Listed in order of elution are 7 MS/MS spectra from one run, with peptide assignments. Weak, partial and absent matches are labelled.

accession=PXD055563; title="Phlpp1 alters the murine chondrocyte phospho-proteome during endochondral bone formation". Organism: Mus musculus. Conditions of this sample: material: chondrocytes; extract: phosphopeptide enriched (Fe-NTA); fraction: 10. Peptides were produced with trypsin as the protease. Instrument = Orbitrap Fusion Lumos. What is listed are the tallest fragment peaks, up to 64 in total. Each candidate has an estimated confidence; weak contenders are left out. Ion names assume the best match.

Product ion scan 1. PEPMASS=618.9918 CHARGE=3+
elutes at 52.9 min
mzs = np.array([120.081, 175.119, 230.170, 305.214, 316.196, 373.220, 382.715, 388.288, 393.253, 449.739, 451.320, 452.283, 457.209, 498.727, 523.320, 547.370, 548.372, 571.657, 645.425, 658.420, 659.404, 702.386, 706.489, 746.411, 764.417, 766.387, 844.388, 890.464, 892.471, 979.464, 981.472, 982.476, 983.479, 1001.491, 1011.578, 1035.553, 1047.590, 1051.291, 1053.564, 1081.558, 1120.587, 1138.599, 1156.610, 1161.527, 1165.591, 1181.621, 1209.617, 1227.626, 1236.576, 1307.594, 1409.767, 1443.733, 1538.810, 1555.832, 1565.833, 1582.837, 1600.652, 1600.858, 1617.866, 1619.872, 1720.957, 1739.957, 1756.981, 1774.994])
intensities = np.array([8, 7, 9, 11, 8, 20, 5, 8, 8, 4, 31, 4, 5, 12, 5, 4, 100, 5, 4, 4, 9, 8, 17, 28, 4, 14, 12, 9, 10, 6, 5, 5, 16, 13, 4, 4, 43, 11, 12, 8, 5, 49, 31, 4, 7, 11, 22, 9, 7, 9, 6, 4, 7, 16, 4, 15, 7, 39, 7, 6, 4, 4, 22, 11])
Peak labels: 451.320 is y1, 548.372 is y2, 1011.578 is y6, 844.388 is b4, 1307.594 is b8, 658.420 is y3-H2O, 659.404 is y3-NH3, 316.196 is b3-H3PO4^2+, 746.411 is b4-H3PO4, 457.209 is b5-H2O^2+, 1081.558 is b7-H3PO4, 1161.527 is b7-H2O, 1209.617 is b8-H3PO4, 120.081 is imm(F), 305.214 is intact tag
Best match: [TMTpro]-RTS[Phospho]DSTFQPK[TMTpro], 45%; alternatively [TMTpro]-RT[Phospho]SDSTFQPK[TMTpro], 45%
The peaks do not settle the modification site.

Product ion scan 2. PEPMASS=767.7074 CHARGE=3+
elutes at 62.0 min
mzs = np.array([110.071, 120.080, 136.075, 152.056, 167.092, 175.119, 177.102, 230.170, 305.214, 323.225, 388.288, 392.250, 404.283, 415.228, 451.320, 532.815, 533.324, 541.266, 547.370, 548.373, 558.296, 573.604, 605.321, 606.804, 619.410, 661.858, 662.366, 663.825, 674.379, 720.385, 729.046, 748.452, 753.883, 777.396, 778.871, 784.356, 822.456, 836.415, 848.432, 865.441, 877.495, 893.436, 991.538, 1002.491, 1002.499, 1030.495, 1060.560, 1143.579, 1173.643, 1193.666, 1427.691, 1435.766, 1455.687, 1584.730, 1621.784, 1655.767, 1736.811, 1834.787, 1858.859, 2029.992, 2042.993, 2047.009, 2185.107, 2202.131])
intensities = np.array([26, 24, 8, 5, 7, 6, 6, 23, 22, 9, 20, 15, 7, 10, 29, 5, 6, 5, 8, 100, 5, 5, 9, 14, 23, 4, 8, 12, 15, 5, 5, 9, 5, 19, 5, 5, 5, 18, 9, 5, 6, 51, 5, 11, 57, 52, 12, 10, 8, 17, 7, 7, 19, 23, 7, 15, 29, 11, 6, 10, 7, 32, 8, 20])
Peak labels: 451.320 is y1, 548.373 is y2, 619.410 is y3, 748.452 is y4, 877.495 is y5, 991.538 is y6, 836.415 is b4, 893.436 is b5, 1030.495 is b6, 1143.579 is b7, 1060.560 is y7-H3PO4, 1173.643 is y8-H3PO4, 606.804 is b8-H3PO4^2+, 663.825 is b9-H3PO4^2+, 1455.687 is b10-H3PO4, 1584.730 is b11-H3PO4, 1655.767 is b12-H3PO4, 865.441 is a5, 1002.499 is a6, 720.385 is int(DDK[TMTpro]G), 110.071 is imm(H), 305.214 is intact tag
Best match: [Acetyl]-MDDK[TMTpro]GHLS[Phospho]NEEAPK[TMTpro], 99%
Modifications: acetylation on the N-terminus, a TMTpro tag on K4, phosphorylation on S8 and a TMTpro tag on K14
Chemical formula: C82[13C]14H156N21[15N]4O35PS
Precursor mass error: -0.1 ppm
Cleavages seen: 10 of 13
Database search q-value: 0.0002

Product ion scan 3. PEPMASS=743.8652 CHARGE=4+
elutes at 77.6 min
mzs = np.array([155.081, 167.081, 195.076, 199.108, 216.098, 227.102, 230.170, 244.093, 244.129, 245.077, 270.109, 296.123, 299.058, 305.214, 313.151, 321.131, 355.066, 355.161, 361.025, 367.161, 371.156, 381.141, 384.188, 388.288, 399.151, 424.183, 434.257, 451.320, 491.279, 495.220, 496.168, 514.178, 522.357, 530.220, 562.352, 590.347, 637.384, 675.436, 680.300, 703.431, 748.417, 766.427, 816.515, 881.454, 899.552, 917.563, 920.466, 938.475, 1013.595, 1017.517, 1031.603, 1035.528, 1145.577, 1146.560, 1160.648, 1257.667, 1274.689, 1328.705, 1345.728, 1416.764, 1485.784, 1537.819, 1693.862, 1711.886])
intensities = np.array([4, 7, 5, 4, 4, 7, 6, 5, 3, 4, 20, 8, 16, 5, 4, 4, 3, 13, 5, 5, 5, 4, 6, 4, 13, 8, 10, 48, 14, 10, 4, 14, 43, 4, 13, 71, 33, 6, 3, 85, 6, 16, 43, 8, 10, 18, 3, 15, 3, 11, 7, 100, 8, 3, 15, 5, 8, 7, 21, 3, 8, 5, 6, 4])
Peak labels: 451.320 is y1, 522.357 is y2, 637.384 is y3, 766.427 is y4, 881.454 is y5, 938.475 is y6, 1035.528 is y7, 434.257 is b1, 491.279 is b2, 590.347 is b3, 703.431 is b4, 816.515 is b5, 917.563 is b6, 1031.603 is b7, 1160.648 is b8, 1274.689 is b9, 1345.728 is b10, 1416.764 is b11, 748.417 is y4-H2O, 920.466 is y6-H2O, 1017.517 is y7-H2O, 1145.577 is y8-H2O, 1146.560 is y8-NH3, 899.552 is b6-H2O, 1013.595 is b7-H2O, 1257.667 is b9-NH3, 1328.705 is b10-NH3, 1485.784 is b12-H3PO4, 1711.886 is b14-H3PO4, 562.352 is a3, 675.436 is a4, 155.081 is int(PG), 199.108 is int(PE-CO), 216.098 is int(TN), 227.102 is int(PE), 244.093 is int(NE), 245.077 is int(DE), 270.109 is int(PGD), 355.161 is int(PEQ), 399.151 is int(PGDE), 514.178 is int(PGDED), 305.214 is intact tag
Best match: [TMTpro]-EGVILTNENAAS[Phospho]PEQPGDEDAK[TMTpro], 99%
Modifications: a TMTpro tag on the N-terminus, phosphorylation on S12 and a TMTpro tag on K22
Chemical formula: C110[13C]14H201N28[15N]4O49P
Precursor mass error: +0.3 ppm
Cleavages seen: 18 of 21
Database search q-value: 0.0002

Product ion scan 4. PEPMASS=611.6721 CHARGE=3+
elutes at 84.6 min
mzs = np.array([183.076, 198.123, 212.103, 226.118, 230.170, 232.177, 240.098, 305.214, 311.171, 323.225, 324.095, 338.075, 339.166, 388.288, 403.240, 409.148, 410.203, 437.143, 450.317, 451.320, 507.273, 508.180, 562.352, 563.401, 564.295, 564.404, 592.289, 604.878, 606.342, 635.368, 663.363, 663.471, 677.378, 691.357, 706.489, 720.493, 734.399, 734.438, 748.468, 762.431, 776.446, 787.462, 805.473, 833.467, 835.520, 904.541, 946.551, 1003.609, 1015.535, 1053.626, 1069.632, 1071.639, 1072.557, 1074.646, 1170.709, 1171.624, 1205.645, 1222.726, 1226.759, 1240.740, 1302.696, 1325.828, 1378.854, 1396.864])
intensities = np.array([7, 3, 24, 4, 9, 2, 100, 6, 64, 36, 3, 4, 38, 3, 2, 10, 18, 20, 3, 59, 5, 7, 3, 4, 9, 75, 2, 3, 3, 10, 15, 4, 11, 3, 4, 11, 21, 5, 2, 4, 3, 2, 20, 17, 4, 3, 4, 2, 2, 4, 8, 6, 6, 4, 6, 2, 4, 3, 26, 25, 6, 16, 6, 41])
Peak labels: 451.320 is y1, 564.404 is y2, 564.295 is y7^2+, 805.473 is b5, 787.462 is b5-H2O, 1171.624 is b9-H3PO4, 305.214 is intact tag
Best match: [TMTpro]-SQSVVDPT[Phospho]ALK[TMTpro], 90%
Modifications: a TMTpro tag on the N-terminus, phosphorylation on T8 and a TMTpro tag on K11
Chemical formula: C65[13C]14H136N15[15N]4O27P
Precursor mass error: +0.2 ppm
Cleavages seen: 4 of 10
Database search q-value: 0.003

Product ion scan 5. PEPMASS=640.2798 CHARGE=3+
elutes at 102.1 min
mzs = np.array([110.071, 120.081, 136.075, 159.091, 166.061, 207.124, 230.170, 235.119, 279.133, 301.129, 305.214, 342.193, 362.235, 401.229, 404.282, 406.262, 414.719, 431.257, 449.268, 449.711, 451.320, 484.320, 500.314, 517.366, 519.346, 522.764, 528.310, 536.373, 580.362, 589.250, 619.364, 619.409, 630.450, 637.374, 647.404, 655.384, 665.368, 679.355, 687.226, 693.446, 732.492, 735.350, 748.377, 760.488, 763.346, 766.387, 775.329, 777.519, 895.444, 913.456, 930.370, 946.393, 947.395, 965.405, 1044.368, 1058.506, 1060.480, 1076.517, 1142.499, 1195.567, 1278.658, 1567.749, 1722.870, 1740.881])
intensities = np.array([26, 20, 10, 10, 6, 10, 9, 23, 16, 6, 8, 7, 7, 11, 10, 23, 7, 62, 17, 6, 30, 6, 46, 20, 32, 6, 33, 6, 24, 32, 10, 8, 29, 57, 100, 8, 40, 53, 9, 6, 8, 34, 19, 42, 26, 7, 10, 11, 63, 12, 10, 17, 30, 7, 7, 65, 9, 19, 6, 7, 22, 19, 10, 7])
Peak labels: 279.133 is y2, 679.355 is y5, 362.235 is b1, 763.346 is b4, 748.377 is y6-H3PO4, 895.444 is y7-H3PO4, 1058.506 is y8-H3PO4, 1195.567 is y9-H3PO4, 431.257 is b2-H3PO4, 528.310 is b3-H3PO4, 665.368 is b4-H3PO4, 414.719 is b5-H3PO4^2+, 1142.499 is b7-H3PO4, 735.350 is a4, 401.229 is int(PFR), 110.071 is imm(H), 120.081 is imm(F), 136.075 is imm(Y), 305.214 is intact tag
Best match: [TMTpro]-GS[Phospho]PHYFS[Phospho]PFRPY, 99%
Modifications: a TMTpro tag on the N-terminus, phosphorylation on S2 and phosphorylation on S7
Chemical formula: C79[13C]7H118N18[15N]2O26P2
Precursor mass error: -0.1 ppm
Cleavages seen: 4 of 11

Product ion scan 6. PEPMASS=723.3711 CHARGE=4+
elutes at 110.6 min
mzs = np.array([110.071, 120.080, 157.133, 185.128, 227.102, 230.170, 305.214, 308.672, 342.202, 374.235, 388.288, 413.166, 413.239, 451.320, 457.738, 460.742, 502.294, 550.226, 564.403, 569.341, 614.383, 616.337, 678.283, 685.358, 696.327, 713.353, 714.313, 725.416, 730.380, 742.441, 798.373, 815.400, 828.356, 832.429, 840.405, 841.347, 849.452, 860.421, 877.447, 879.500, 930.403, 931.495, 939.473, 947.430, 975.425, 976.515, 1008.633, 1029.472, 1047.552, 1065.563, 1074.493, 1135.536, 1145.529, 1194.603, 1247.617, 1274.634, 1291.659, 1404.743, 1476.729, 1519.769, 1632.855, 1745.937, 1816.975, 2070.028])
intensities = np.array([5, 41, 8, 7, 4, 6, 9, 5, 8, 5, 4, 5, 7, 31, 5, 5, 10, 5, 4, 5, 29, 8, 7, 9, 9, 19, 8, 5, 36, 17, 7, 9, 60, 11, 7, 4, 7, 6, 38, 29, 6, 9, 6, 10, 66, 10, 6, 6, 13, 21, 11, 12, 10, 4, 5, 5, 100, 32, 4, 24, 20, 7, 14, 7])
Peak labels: 451.320 is y1, 614.383 is y2, 742.441 is y3, 879.500 is y4, 1065.563 is y6, 1194.603 is y7, 1291.659 is y8, 1404.743 is y9, 1519.769 is y10, 1632.855 is y11, 1745.937 is y12, 1816.975 is y13, 714.313 is b3, 828.356 is b4, 975.425 is b5, 1074.493 is b6, 1145.529 is b7, 725.416 is y3-NH3, 1274.634 is y8-NH3, 502.294 is b2-H3PO4, 616.337 is b3-H3PO4, 730.380 is b4-H3PO4, 877.447 is b5-H3PO4, 976.515 is b6-H3PO4, 1047.552 is b7-H3PO4, 947.430 is a5, 157.133 is int(AI-CO), 185.128 is int(AI), 227.102 is int(PE), 342.202 is int(ILD), 413.166 is int(PEGE), 413.239 is int(AILD), 550.226 is int(PEGEH), 678.283 is int(PEGEHQ), 110.071 is imm(H), 120.080 is imm(F), 305.214 is intact tag
Best match: [TMTpro]-S[Phospho]QNNFVAILDLPEGEHQYK[TMTpro], 99%
Modifications: a TMTpro tag on the N-terminus, phosphorylation on S1 and a TMTpro tag on K19
Chemical formula: C114[13C]14H199N28[15N]4O41P
Precursor mass error: -0.2 ppm
Cleavages seen: 15 of 18
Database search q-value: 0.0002

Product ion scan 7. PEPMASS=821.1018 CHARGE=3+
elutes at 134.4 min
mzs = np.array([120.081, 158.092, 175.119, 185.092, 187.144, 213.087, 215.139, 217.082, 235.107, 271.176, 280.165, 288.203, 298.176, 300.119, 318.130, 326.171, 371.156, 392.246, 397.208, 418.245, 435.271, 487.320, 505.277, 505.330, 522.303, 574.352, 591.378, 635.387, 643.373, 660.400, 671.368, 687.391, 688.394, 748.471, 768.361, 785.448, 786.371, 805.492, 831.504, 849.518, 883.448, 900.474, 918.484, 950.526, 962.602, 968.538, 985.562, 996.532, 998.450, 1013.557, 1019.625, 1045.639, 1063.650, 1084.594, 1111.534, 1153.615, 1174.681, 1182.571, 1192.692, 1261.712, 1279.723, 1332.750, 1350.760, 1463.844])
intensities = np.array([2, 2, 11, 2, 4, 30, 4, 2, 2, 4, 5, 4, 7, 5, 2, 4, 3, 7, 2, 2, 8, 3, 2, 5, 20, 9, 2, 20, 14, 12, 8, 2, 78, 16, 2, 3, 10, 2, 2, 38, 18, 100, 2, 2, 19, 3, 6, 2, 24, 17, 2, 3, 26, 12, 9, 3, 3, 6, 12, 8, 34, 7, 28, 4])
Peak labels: 175.119 is y1, 288.203 is y2, 435.271 is y3, 522.303 is y4, 635.387 is y5, 748.471 is y6, 849.518 is y7, 962.602 is y8, 1063.650 is y9, 1192.692 is y10, 1279.723 is y11, 1350.760 is y12, 1463.844 is y13, 392.246 is b1, 505.330 is b2, 786.371 is b4, 998.450 is b6, 1111.534 is b7, 1182.571 is b8, 158.092 is y1-NH3, 271.176 is y2-NH3, 418.245 is y3-NH3, 505.277 is y4-NH3, 831.504 is y7-H2O, 1045.639 is y9-H2O, 1174.681 is y10-H2O, 1261.712 is y11-H2O, 1332.750 is y12-H2O, 487.320 is b2-H2O, 574.352 is b3-H3PO4, 688.394 is b4-H3PO4, 768.361 is b4-H2O, 785.448 is b5-H3PO4, 900.474 is b6-H3PO4, 1013.557 is b7-H3PO4, 1084.594 is b8-H3PO4, 185.092 is int(PD-CO), 187.144 is int(TL-CO), 213.087 is int(PD), 215.139 is int(TL), 217.082 is int(SE), 235.107 is int(SF), 300.119 is int(SET-H2O), 318.130 is int(SET), 326.171 is int(PDI), 397.208 is int(PDIA), 120.081 is imm(F)
Best match: [TMTpro]-SLS[Phospho]NPDIASETLTLLSFLR, 99%
Modifications: a TMTpro tag on the N-terminus and phosphorylation on S3
Chemical formula: C100[13C]7H179N24[15N]2O37P
Precursor mass error: -0.1 ppm
Cleavages seen: 16 of 18
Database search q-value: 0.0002